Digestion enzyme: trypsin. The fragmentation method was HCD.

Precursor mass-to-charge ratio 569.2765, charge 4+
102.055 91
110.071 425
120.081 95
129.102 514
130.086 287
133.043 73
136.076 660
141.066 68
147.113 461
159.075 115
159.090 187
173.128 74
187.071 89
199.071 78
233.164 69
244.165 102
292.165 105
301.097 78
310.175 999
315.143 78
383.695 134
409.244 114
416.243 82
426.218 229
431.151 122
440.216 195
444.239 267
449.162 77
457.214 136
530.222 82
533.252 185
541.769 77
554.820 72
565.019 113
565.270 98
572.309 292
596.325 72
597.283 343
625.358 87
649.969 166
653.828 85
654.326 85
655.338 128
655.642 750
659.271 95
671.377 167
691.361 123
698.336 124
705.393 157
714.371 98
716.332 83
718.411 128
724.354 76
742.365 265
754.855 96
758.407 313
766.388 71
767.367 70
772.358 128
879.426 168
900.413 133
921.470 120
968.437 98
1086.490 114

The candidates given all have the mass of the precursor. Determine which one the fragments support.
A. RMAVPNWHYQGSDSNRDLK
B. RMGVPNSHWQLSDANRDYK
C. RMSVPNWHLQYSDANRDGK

It is B, RMGVPNSHWQLSDANRDYK.

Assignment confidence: secure, 99%
Peak assignments:
immonium H	110.071
y1-H2O	129.102
y1-NH3	130.086
immonium Y	136.076
y1	147.113
internal DA-CO	159.075
immonium W	159.090
internal DA	187.071
y2-H2O	292.165
y2	310.175
internal WQ	315.143
y6(2+)	383.695
a4	416.243
b8(2+)	440.216
b4	444.239
internal DANR	457.214
b9(2+)	533.252
prec-NH3(4+)	565.019
b15(3+)	565.270
b10(2+)	597.283
b11(2+)	653.828
b11(2+)+i	654.326
b6	655.338
b17(3+)	655.642
y11(2+)	698.336
a7	714.371
b7-H2O	724.354
b7	742.365
b13(2+)	754.855
y6	766.388
b8	879.426
y8	968.437
Likely co-fragmented peptide: ESYSVYVYK/2 at m/z 569.28, with y3 409.244, y4 572.309, y5 671.377, y6 758.407, y7 921.470